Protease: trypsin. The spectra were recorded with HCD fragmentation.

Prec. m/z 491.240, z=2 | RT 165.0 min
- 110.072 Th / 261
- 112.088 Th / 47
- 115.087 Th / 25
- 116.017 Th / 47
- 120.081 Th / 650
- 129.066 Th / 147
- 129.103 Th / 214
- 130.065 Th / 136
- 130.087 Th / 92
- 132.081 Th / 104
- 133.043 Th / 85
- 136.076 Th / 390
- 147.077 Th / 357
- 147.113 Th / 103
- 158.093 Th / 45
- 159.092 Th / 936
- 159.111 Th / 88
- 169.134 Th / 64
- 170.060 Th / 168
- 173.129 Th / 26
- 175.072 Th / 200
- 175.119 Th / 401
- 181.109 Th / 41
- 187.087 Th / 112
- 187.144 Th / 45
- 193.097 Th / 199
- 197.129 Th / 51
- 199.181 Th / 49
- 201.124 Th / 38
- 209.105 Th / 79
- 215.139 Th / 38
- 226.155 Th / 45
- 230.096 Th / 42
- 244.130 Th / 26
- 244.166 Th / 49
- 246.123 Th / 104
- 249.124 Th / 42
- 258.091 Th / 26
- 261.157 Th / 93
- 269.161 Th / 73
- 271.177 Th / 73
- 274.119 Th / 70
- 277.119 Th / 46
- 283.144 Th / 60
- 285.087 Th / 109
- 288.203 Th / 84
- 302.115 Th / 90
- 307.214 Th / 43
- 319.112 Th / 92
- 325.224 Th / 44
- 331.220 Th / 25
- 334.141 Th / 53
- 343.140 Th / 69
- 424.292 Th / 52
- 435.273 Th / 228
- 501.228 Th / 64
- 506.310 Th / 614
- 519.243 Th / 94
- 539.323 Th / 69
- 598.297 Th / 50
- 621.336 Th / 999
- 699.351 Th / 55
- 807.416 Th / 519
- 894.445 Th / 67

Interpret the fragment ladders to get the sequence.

The precursor is at m/z 491.240, its charge is 2+, and its neutral mass is 980.465 Da.

Reading from the C-terminal end, the y series starts at water plus a proton (19.018):
y1 175.119: +156.101 = R
y2 288.203: +113.084 = L/I
y3 435.273: +147.070 = F
y4 506.310: +71.037 = A
y5 621.336: +115.026 = D
y6 807.416: +186.080 = W
y7 894.445: +87.029 = S
Delta (MH+ - last y): 87.03 = S

This spectrum was matched to SSWDAFIR, which has a computed mass of 980.472 Da. These steps cannot tell L from I.

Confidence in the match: fairly confident, 90%
Identified fragments: 621.34 is y5 | 159.09 is immonium W | 120.08 is immonium F | 506.31 is y4 | 807.42 is y6 | 175.12 is y1 | 147.08 is a2 | 435.27 is y3 | 175.07 is b2 | 246.12 is internal-SW-28 | 302.12 is internal-WD | 288.20 is y2 | 271.18 is y2-17 | 274.12 is internal-SW | 343.14 is b3-18 | 894.45 is y7 | 334.14 is internal-DAF | 112.09 is immonium R-17 | 158.09 is y1-17